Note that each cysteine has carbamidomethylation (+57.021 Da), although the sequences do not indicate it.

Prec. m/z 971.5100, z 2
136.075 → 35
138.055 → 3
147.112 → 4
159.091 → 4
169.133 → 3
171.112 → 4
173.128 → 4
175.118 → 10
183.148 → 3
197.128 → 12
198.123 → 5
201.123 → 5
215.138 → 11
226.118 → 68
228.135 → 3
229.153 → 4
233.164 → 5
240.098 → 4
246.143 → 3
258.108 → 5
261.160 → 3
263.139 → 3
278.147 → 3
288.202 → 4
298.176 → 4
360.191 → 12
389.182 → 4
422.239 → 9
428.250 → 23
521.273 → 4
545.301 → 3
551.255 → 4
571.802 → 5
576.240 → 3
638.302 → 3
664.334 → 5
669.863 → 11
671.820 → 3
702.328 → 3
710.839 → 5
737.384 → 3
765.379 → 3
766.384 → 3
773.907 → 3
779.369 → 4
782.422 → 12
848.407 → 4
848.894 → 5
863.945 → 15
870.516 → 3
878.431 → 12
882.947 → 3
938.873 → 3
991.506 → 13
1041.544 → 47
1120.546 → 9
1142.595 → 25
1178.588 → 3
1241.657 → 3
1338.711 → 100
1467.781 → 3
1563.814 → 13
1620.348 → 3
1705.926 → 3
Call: LTYPQPVTPWNVQELR as its M+1 isotope
Confidence: probable
Chemical formula: C90H137N23O25
Monoisotopic mass: 1940.0156 Da
Bonds covered: 9 of 15
Stretches of unproven order: L1-T2, P4-Q5, P9-V12, Q13-E14
Assignments:
175.118 → y_1 +R
288.202 → y_2 +L
545.301 → y_4 +QE
1041.544 → y_8
521.273 → y_8++
1142.595 → y_9 +T
571.802 → y_9++
1241.657 → y_10 +V
1338.711 → y_11 +P
669.863 → y_11++
1563.814 → y_13 +PQ
782.422 → y_13++
863.945 → y_14++ +Y
215.138 → b_2 +LT
773.907 → y_13-NH3++
197.128 → b_2-H2O
360.191 → b_3-H2O
173.128 → VT-CO internal
198.123 → PQ-CO internal
201.123 → VT internal
226.118 → PQ internal
228.135 → VQ internal
240.098 → QE-H2O internal
258.108 → QE internal
298.176 → PVT internal
389.182 → YPQ internal
422.239 → PQPV internal
136.075 → imm(Y)
159.091 → imm(W)

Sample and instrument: Material from Homo sapiens was analysed. Cells lysed in SDS buffer, briefly run on NuPAGE gel, in-gel trypsin digestion; nanoACQUITY UPLC BEH C18 245 min gradient, Q Exactive Plus or HF, top-20 DDA; MaxQuant LFQ. The sample: material: cultured cells; medium: RPMI 1640 with 10% fetal calf serum. Digestion: trypsin. Ion dissociation was performed by HCD.